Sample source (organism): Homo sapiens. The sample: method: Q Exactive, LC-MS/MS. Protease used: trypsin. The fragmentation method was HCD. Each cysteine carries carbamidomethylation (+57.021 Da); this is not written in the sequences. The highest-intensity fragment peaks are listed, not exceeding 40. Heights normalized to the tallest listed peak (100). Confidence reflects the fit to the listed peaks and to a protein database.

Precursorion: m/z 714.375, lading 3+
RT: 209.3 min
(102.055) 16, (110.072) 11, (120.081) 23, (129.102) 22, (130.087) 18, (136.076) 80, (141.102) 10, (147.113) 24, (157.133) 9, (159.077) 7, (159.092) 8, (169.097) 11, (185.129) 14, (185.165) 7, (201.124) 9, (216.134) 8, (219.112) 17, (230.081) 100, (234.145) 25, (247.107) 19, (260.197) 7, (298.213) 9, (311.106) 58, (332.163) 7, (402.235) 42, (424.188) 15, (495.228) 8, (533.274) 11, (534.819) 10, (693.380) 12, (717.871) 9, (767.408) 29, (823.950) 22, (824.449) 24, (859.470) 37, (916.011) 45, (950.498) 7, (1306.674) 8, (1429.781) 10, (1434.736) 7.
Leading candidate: YM(ox)LAIVQDILRFEMPASK - almost certain, 99%
Calculated monoisotopic mass: 2140.1061 Da
Bonds covered: 10 of 17
Source protein: Microsomal triglyceride transfer protein large subunit (MTTP, P55157)
Protein positions: 574-591
Precursor neutral mass: 2140.103 Da
Annotation:
136.08: imm. Y
311.11: b2
916.01: y16++
402.24: y4
859.47: y15++
767.41: y13++
234.15: y2
824.45: y14++ M+1
147.11: y1
120.08: imm. F
823.95: y14++
129.10: y1-H2O
247.11: b2-CH4SO
130.09: y1-NH3
102.06: imm. E
424.19: b3
185.13: internal LA
533.27: y5
169.10: internal PA
141.10: internal PA-CO
717.87: y12++
298.21: internal LAI
157.13: internal LA-CO
216.13: y2-H2O
495.23: b4
1306.67: y11
332.16: internal M(ox)LA
1434.74: y12
159.08: internal AS